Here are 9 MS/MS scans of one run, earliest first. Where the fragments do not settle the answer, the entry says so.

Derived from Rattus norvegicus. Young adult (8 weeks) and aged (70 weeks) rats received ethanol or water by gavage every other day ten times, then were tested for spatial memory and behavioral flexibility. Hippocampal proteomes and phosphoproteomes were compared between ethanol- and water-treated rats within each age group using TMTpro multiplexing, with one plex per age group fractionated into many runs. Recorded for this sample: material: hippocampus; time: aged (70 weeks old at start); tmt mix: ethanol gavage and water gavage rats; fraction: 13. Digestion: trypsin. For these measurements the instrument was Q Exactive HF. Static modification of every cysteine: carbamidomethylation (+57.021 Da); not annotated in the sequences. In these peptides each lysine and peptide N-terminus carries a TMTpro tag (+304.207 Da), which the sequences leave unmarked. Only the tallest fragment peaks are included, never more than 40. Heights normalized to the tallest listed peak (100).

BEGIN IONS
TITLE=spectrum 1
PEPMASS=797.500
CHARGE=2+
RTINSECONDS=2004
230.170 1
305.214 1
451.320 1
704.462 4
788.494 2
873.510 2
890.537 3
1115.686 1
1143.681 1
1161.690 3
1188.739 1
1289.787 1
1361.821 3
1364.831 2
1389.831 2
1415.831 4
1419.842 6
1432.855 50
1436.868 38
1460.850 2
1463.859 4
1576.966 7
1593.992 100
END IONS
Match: TQSLRPGVK
ID confidence: fair
Identified fragments: 305.214 = tag ion, 451.320 = y1+, 704.462 = y4+, 788.494 = precursor-H2O++, 873.510 = b5-NH3+, 890.537 = b5+, 1115.686 = a8+, 1143.681 = b8+, 1188.739 = y8+, 1593.992 = precursor+

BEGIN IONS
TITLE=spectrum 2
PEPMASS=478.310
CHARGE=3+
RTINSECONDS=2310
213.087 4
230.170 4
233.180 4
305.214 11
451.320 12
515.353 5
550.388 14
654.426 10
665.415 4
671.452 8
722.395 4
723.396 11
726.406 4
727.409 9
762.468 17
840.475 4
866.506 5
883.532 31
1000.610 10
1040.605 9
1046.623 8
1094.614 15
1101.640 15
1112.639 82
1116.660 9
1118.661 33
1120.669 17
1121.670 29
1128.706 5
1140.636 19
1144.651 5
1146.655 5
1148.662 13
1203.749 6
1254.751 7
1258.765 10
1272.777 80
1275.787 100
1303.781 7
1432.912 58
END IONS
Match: PLRPDVK
ID confidence: firm
Mods: only the fixed ones
Bond coverage: 5 of 6
Taxon: Rattus norvegicus
Identified fragments: 305.214 = tag ion, 451.320 = y1+, 515.353 = b2+, 550.388 = y2+, 654.426 = b3-NH3+, 665.415 = y3+, 671.452 = b3+, 762.468 = y4+, 866.506 = b5-NH3+, 883.532 = b5+, 1432.912 = precursor+

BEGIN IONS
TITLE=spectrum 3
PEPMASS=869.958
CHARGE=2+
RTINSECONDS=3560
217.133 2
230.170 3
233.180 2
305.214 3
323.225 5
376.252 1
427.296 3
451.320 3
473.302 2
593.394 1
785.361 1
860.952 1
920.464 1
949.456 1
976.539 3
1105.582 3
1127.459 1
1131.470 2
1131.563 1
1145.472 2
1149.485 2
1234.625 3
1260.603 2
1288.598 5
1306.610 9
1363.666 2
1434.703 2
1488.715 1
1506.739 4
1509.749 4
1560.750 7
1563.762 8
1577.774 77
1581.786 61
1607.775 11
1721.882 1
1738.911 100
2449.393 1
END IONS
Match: AEEEFNIEK + a sodium ion in place of a proton (+21.982 Da) (site open)
ID confidence: tentative
Identified fragments: 305.214 = tag ion, 376.252 = b1+, 451.320 = y1+, 860.952 = precursor-H2O++, 976.539 = y5+, 1105.582 = y6+, 1234.625 = y7+, 1260.603 = a8+, 1288.598 = b8+, 1363.666 = y8+, 1738.911 = precursor+

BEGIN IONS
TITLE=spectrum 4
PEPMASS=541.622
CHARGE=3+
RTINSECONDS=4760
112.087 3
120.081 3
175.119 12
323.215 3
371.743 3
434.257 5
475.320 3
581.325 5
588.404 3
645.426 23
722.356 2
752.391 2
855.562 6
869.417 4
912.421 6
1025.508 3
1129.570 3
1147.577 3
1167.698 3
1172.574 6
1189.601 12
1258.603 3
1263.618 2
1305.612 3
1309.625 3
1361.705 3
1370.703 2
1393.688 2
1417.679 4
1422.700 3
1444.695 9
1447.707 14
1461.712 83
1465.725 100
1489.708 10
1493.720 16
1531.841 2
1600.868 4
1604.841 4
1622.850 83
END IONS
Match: unknown

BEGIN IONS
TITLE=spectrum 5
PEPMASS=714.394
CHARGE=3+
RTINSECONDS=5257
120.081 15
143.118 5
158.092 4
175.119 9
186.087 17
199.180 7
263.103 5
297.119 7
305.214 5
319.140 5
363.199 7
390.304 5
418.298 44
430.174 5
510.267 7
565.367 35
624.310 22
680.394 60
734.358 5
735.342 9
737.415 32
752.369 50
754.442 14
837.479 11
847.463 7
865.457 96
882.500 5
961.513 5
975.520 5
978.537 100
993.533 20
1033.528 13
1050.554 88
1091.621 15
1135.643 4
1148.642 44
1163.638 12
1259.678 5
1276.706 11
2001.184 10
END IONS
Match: LFN(deam)GQQGIIIQNFSTR
ID confidence: firm
Mods: deamidation on N3
Bond coverage: 12 of 15
Taxon: Rattus norvegicus
Identified fragments: 120.081 = immonium F, 158.092 = y1-NH3+, 175.119 = y1+, 186.087 = int GQ, 263.103 = int FN(deam), 305.214 = tag ion, 363.199 = y3+, 390.304 = a1+, 418.298 = b1+, 510.267 = y4+, 565.367 = b2+, 624.310 = y5+, 680.394 = b3+, 734.358 = y6-H2O+, 735.342 = y6-NH3+, 737.415 = b4+, 752.369 = y6+, 847.463 = b5-H2O+, 961.513 = y8-NH3+, 975.520 = b6-H2O+, 978.537 = y8+, 993.533 = b6+, 1033.528 = b7-NH3+, 1050.554 = b7+, 1091.621 = y9+, 1135.643 = a8+, 1148.642 = y10+, 1163.638 = b8+

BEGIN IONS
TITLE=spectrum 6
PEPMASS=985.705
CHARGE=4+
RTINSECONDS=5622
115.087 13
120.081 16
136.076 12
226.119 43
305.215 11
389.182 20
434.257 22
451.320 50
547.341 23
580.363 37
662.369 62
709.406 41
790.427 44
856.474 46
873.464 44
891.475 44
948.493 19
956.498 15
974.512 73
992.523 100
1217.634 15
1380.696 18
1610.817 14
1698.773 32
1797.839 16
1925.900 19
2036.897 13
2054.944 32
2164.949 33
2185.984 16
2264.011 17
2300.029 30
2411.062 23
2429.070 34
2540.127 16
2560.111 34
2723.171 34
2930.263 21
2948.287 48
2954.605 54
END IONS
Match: ELDQTTPQYMENMEQVFEQCQQFEEK + a sodium ion in place of a proton (+21.982 Da) (site open)
ID confidence: good
Taxon: Rattus norvegicus
Identified fragments: 120.081 = immonium F, 136.076 = immonium Y, 226.119 = int PQ, 305.215 = tag ion, 389.182 = int PQY, 434.257 = b1+, 451.320 = y1+, 547.341 = b2+, 580.363 = y2+, 662.369 = b3+, 709.406 = y3+, 790.427 = b4+, 856.474 = y4+, 873.464 = b5-H2O+, 891.475 = b5+, 974.512 = b6-H2O+, 992.523 = b6+, 1217.634 = b8+, 1380.696 = b9+, 2036.897 = b14+, 2054.944 = y13+, 2164.949 = b15+, 2185.984 = y14+, 2264.011 = b16+, 2300.029 = y15+, 2429.070 = y16+, 2540.127 = b18+, 2560.111 = y17+, 2723.171 = y18+, 2930.263 = y20-H2O+, 2948.287 = y20+

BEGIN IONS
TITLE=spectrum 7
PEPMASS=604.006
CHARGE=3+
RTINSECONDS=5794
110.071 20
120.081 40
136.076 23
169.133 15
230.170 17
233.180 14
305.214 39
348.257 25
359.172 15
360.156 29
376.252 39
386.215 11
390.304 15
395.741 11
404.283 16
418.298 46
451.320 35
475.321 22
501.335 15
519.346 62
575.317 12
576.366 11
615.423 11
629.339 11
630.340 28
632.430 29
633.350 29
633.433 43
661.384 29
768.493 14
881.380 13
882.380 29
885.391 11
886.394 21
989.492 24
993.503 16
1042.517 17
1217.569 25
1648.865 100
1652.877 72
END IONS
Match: LQDMLDGFIK, carrying a sodium ion in place of a proton (+21.982 Da) at an undetermined site
ID confidence: tentative
Identified fragments: 120.081 = immonium F, 305.214 = tag ion, 390.304 = a1+, 418.298 = b1+, 451.320 = y1+, 575.317 = y7++, 661.384 = b3+, 768.493 = y4+, 1042.517 = b6+

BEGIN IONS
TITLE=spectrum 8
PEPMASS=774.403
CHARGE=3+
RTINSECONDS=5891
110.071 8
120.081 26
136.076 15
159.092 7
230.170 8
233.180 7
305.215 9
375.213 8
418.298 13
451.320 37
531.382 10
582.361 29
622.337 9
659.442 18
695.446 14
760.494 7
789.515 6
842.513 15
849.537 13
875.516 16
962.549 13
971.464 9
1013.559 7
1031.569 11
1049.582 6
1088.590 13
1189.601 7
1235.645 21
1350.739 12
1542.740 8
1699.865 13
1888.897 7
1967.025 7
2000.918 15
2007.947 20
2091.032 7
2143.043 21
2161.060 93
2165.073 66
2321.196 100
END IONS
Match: not identified

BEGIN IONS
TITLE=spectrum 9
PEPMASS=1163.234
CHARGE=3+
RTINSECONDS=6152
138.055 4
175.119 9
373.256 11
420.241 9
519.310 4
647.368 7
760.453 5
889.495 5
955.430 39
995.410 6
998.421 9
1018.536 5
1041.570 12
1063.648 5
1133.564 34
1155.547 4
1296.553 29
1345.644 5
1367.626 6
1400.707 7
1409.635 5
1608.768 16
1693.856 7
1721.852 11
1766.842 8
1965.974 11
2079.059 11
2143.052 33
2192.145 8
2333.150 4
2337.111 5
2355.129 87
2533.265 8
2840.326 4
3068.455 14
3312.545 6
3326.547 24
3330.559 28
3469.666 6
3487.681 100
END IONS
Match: DVQLEEDPDLQLPFLLPEDGYSCDVVR and a sodium ion in place of a proton (+21.982 Da), position not fixed by the fragments
ID confidence: good
Identified fragments: 175.119 = y1+, 373.256 = y3+, 420.241 = b1+, 519.310 = b2+, 647.368 = b3+, 760.453 = b4+, 889.495 = b5+, 955.430 = y8+, 1018.536 = b6+, 1133.564 = b7+, 1296.553 = y11+, 1367.626 = b9+, 1409.635 = y12+, 1608.768 = b11+, 1693.856 = a12+, 1721.852 = b12+, 1766.842 = y15+, 1965.974 = b14+, 2079.059 = b15+, 2192.145 = b16+, 2337.111 = y20-H2O+, 2355.129 = y20+, 2533.265 = b19+, 3068.455 = y26+, 3487.681 = precursor+